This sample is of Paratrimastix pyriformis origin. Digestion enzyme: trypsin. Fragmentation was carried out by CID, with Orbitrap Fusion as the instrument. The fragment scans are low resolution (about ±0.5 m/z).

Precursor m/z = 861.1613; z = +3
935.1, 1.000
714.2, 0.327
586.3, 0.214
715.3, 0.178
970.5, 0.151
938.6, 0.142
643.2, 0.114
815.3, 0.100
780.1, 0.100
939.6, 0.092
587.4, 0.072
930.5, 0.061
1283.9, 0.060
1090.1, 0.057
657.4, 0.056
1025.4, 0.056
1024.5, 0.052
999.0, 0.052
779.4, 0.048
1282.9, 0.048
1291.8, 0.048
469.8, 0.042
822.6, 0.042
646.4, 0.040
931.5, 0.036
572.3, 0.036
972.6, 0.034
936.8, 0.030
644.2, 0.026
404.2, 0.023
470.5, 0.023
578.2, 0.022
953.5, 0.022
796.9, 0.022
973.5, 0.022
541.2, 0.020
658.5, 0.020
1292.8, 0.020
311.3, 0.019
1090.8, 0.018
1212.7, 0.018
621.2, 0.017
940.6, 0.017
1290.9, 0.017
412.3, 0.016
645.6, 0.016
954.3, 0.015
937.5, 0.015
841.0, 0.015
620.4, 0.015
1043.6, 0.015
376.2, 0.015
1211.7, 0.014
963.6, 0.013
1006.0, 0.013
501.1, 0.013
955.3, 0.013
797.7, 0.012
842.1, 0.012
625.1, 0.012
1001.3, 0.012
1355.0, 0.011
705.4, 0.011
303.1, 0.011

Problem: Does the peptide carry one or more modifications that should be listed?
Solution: Yes, the following: acetylation on the N-terminus and a TMT 6/10/11-plex tag on K25.

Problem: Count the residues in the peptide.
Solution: The peptide is 25 residues long.

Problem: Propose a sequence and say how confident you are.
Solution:
#1 (ac)-METPAAAPAAAPAVPAALPALAPIK(tmt) (firm, 99%)

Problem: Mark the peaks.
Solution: b3 404.2, y7++ 469.8, b5 572.3, y3 586.3, y3 iso1 587.4, b6 643.2, b6 iso1 644.2, y4 657.4, y4 iso1 658.5, b7 714.2, b7 iso1 715.3, y14++ 779.4, y15++ 815.3, b18++ 822.6, y18++ 935.1, y7 938.6, y7 iso1 939.6, b10 953.5, y19++ 970.5, b11 1024.5, y22++ 1090.1